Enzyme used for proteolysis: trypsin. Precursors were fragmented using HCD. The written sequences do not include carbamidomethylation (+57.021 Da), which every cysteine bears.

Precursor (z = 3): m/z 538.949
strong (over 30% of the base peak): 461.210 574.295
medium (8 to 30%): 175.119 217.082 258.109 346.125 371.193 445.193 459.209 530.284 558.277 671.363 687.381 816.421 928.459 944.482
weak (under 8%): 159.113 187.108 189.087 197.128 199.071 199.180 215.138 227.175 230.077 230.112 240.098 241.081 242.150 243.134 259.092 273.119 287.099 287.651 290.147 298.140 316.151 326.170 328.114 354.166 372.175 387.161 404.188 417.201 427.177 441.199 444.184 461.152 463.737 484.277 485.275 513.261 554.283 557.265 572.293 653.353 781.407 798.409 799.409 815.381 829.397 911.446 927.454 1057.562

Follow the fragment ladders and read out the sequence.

Charge 3+ and m/z 538.949 put the neutral mass of the precursor at 1613.825 Da.

The y ions, taken from the C-terminus, build up from water plus a proton (19.018):
y1 175.119: +156.101 = R
y2 290.147: +115.028 = D
y3 404.188: +114.041 = N
y4 461.210: +57.022 = G
y5 574.295: +113.085 = L/I
y6 687.381: +113.086 = L/I
y7 816.421: +129.040 = E
y8 944.482: +128.061 = Q
y9 1057.562: +113.080 = L/I
Final y -> MH+: 557.27 = a stretch of undetermined residues

The b-ion series, read from the N-terminus, with a start of 1.007 (one proton):
b2 187.108: +186.101 = a gap, perhaps S + V
b3 316.151: +129.043 = E
b4 445.193: +129.042 = E
b5 558.277: +113.084 = L/I
b6 671.363: +113.086 = L/I
b8 928.459: +257.096 = a gap, perhaps C(+57.02) + P, or E + Q

Partial sequence: [186.101]EELLQELLGNDR. Mass does not tell L from I, so L stands for either.

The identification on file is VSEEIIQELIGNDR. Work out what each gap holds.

186.101 Da is VS, whose residues add up to 186.100.
Whole peptide: calculated 1613.826 Da, measured 1613.825.

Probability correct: 99%
Peaks accounted for:
- 159.113: a2
- 175.119: y1
- 187.108: b2
- 189.087: internal SE-CO
- 199.071: internal SE-H2O
- 199.180: internal II-CO
- 215.138: internal EI-CO
- 217.082: internal SE
- 227.175: internal II
- 230.077: internal ND
- 230.112: internal QE-CO
- 240.098: internal QE-H2O
- 241.081: internal EE-H2O
- 242.150: internal IQ
- 243.134: internal EI
- 258.109: internal QE
- 259.092: internal EE
- 273.119: y2-NH3
- 287.099: internal GND
- 287.651: y5^2
- 290.147: y2
- 298.140: b3-H2O
- 316.151: b3
- 328.114: internal SEE-H2O
- 346.125: internal SEE
- 354.166: internal EEI-H2O
- 371.193: internal IQE
- 372.175: internal EEI
- 387.161: y3-NH3
- 404.188: y3
- 417.201: a4
- 444.184: y4-NH3
- 445.193: b4
- 459.209: internal SEEI
- 461.210: y4
- 463.737: y8-H2O^2
- 484.277: internal EIIQ
- 530.284: a5
- 557.265: y5-NH3
- 558.277: b5
- 574.295: y5
- 653.353: b6-H2O
- 671.363: b6
- 687.381: y6
- 781.407: b7-H2O
- 798.409: y7-H2O
- 816.421: y7
- 911.446: b8-NH3
- 927.454: y8-NH3
- 928.459: b8
- 944.482: y8
- 1057.562: y9